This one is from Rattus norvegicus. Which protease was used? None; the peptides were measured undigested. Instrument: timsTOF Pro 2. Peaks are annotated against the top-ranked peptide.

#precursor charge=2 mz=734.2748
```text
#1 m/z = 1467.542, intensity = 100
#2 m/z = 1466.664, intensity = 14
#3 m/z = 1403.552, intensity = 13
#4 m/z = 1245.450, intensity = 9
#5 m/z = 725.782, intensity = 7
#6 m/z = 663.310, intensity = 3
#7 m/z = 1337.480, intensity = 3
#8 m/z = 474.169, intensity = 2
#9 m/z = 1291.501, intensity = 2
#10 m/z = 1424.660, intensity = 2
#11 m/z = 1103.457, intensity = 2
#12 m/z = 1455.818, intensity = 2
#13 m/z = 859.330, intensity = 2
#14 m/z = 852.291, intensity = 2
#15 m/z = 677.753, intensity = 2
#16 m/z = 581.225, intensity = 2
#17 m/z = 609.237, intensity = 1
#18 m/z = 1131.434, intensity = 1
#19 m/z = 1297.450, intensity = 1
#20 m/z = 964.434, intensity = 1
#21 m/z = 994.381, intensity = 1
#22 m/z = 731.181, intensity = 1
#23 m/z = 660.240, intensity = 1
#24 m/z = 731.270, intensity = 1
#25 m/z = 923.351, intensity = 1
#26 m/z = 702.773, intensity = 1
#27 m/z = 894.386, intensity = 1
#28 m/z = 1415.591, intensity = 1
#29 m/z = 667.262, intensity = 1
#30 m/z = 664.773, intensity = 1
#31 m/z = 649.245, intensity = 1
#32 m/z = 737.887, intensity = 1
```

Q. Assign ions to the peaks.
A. 474.17 = y_4 | 731.27 = y_7 | 859.33 = y_8 | 1297.45 = y_12 | 649.25 = y_12²⁺ | 677.75 = y_13²⁺ | 609.24 = b_6 | 852.29 = b_8 | 923.35 = b_9 | 994.38 = b_10 | 1131.43 = b_11 | 1245.45 = b_12 | 1337.48 = y_13-NH3 | 581.23 = a_6 | 725.78 = p-NH3²⁺ | 1467.54 = p

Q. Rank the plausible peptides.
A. (ac)-AGEGDHQDAAHNM(ox)G
Estimated confidence: 0.99